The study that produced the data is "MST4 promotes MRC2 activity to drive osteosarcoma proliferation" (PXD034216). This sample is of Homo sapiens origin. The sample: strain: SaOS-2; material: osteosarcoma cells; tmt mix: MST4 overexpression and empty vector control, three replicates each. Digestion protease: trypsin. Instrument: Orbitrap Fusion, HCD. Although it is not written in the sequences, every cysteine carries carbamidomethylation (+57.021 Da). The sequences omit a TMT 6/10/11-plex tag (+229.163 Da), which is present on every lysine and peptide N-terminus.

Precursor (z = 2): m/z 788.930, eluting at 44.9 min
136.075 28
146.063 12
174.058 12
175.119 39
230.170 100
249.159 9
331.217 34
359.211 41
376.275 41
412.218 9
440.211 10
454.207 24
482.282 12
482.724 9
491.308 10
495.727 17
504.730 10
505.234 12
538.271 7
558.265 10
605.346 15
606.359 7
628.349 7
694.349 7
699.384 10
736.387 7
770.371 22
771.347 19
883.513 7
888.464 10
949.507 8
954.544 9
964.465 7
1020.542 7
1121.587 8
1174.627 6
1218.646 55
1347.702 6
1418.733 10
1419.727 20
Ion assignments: 175.119 = y1+ | 694.349 = y6+ | 949.507 = y9+ | 1020.542 = y10+ | 1121.587 = y11+ | 1218.646 = y12+ | 359.211 = b1+ | 628.349 = b4+ | 699.384 = b5+ | 883.513 = b7+ | 954.544 = b8+ | 1174.627 = b10+ | 331.217 = a1+ | 412.218 = PTAAA internal | 136.075 = imm(Y) | 230.170 = intact tag
Assignment: EPTAAAIAYGLDR, probability 99%
Modifications: only the fixed ones | Elemental formula: C67[13C]4H114N17[15N]O22 | Monoisotopic mass: 1575.8460 Da | Bond coverage: 9 of 12 | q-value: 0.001 | Precursor neutral mass: 1575.845 Da | Termini: one end was not made by the enzyme | Residues whose order the peaks leave open: A6-I7, Y9-G10, L11-D12